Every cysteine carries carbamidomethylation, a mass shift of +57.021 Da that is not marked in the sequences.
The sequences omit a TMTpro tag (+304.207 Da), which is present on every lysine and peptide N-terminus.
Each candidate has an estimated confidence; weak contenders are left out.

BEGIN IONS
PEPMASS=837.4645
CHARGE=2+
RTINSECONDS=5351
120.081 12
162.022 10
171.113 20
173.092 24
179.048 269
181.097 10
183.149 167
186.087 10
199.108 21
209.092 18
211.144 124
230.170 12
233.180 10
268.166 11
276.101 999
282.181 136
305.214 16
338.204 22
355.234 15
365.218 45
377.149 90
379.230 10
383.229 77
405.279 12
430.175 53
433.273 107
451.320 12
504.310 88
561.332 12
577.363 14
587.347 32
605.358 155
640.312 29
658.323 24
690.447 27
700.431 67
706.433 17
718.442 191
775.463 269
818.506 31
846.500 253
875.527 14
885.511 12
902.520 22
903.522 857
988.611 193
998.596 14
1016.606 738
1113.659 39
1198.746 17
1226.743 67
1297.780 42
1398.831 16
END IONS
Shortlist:
  QATLGAGLPIATPC (0.99)
Modified residues: only the fixed ones; Calculated mass: 1672.9143 Da; Error: +0.1 ppm; Explained intensity: 96%; Observed mass: 1672.914 Da
Peak labels: 171.113 is internal LG, 173.092 is internal AT, 179.048 is y(1), 181.097 is internal TP-H2O, 183.149 is internal LP-CO, 186.087 is internal GAG, 199.108 is internal TP, 211.144 is internal LP, 268.166 is internal GLP, 276.101 is y(2), 282.181 is internal PIA, 305.214 is intact tag, 377.149 is y(3), 383.229 is internal PIAT, 405.279 is a(1), 430.175 is y(4)-H2O, 433.273 is b(1), 504.310 is b(2), 577.363 is a(3), 587.347 is b(3)-H2O, 605.358 is b(3), 640.312 is y(6)-H2O, 658.323 is y(6), 690.447 is a(4), 700.431 is b(4)-H2O, 718.442 is b(4), 775.463 is b(5), 818.506 is a(6), 846.500 is b(6), 875.527 is a(7), 885.511 is b(7)-H2O, 903.522 is b(7), 988.611 is a(8), 998.596 is b(8)-H2O, 1016.606 is b(8), 1113.659 is b(9), 1198.746 is a(10), 1226.743 is b(10), 1297.780 is b(11), 1398.831 is b(12)

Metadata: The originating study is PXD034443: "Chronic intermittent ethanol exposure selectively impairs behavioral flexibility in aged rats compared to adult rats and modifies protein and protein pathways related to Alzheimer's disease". Sample species: Rattus norvegicus. Recorded for this sample: material: hippocampus; time: aged (70 weeks old at start); tmt mix: ethanol gavage and water gavage rats; fraction: 7. The proteins had been digested by trypsin. Data were collected on Q Exactive HF.